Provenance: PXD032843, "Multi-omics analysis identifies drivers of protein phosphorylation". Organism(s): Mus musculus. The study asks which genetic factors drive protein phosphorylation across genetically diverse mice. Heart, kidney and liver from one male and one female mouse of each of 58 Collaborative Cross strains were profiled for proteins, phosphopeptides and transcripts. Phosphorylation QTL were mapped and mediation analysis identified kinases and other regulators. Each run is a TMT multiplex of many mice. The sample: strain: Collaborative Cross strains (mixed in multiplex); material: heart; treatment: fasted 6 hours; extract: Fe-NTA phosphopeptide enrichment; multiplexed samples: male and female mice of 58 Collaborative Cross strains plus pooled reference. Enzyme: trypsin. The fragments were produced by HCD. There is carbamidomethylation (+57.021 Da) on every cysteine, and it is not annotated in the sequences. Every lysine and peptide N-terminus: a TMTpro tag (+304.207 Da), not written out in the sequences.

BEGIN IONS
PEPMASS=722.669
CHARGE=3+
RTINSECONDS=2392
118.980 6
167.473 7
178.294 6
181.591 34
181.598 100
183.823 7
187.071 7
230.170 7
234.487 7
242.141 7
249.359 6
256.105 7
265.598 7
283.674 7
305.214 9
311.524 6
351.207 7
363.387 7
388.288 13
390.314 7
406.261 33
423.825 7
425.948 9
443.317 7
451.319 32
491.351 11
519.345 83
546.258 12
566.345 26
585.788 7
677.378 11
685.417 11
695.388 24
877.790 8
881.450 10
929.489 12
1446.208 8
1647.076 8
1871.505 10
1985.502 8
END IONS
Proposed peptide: TLPS(ph)EDEEGEEDK
Conf.: 99%
Next best: none
Elemental formula: C75[13C]14H143N16[15N]4O39P; Calculated mass: 2164.9910 Da; Share of listed intensity explained: 46%; Bond coverage: 6 of 12; Order not shown by the fragments: P3-E8, G9-E10
Identified fragments:
internal EG 187.071
y_2(2+) 283.674
intact tag 305.214
b_1 406.261
y_1 451.319
a_2 491.351
b_2 519.345
y_2 566.345
y_3-H2O 677.378
b_4-H3PO4 685.417
y_3 695.388
y_5 881.450
b_6-H3PO4 929.489